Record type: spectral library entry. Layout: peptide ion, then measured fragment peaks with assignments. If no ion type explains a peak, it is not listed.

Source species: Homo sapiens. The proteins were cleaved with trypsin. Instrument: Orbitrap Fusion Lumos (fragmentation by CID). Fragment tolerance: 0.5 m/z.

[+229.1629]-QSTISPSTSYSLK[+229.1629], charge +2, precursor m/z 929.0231
330.26/3 "a1"
358.21/16 "b1"
376.24/17 "y1"
417.25/2 "a2"
427.30/2 "b2-H2O"
445.24/11 "b2"
489.35/10 "y2"
518.28/5 "a3"
528.20/9 "b3-H2O"
546.27/37 "b3"
576.36/18 "y3"
631.38/10 "a4"
641.44/14 "b4-H2O"
659.33/47 "b4"
718.37/6 "a5"
728.45/9 "b5-H2O"
739.43/9 "y4"
746.46/63 "b5"
747.39/3 "b5 M+1"
826.51/14 "y5"
843.36/2 "b6"
920.11/29 "precursor-H2O(2+)"
1013.46/3 "b8-H2O"
1031.43/6 "b8"
1093.58/3 "y8-H2O"
1100.47/3 "b9-H2O"
1111.59/96 "y8"
1112.65/8 "y8 M+1"
1118.50/5 "b9"
1180.63/5 "y9-H2O"
1198.59/100 "y9"
1199.65/7 "y9 M+1"
1253.66/3 "a10"
1263.53/5 "b10-H2O"
1281.56/7 "b10"
1311.73/23 "y10"
1312.75/3 "y10 M+1"
1340.67/2 "a11"
1350.59/3 "b11-H2O"
1368.67/10 "b11"
1412.78/17 "y11"
1413.61/3 "y11 M+1"
1453.74/2 "a12"
1463.75/7 "b12-H2O"
1481.68/19 "b12"
1499.79/39 "y12"
1500.81/2 "y12 M+1"
Conf.: very strong

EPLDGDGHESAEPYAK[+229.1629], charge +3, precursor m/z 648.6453
305.75/3 "y3(2+)"
354.20/100 "y4(2+)"
376.24/22 "y1"
418.80/5 "y5(2+)"
437.14/4 "b4-H2O"
447.29/51 "y2"
448.31/2 "y2 M+1"
554.63/2 "b11(2+)"
609.18/2 "b6-H2O"
610.36/38 "y3"
611.28/4 "y3 M+1"
619.29/23 "b12(2+)"
707.42/59 "y4"
708.29/8 "y4 M+1"
740.30/6 "b14-H2O(2+)"
745.34/7 "y12(2+)"
749.32/4 "b14(2+)"
784.76/4 "b15(2+)"
803.00/6 "y13(2+)"
836.41/2 "y5"
859.39/2 "y14(2+)"
932.33/2 "b9-H2O"
1019.35/7 "b10-H2O"
1090.42/14 "b11-H2O"
1091.44/2 "b11-H2O M+1"
1219.45/68 "b12-H2O"
1220.45/12 "b12-H2O M+1"
1237.47/10 "b12"
1238.34/1 "b12 M+1"
Conf.: very strong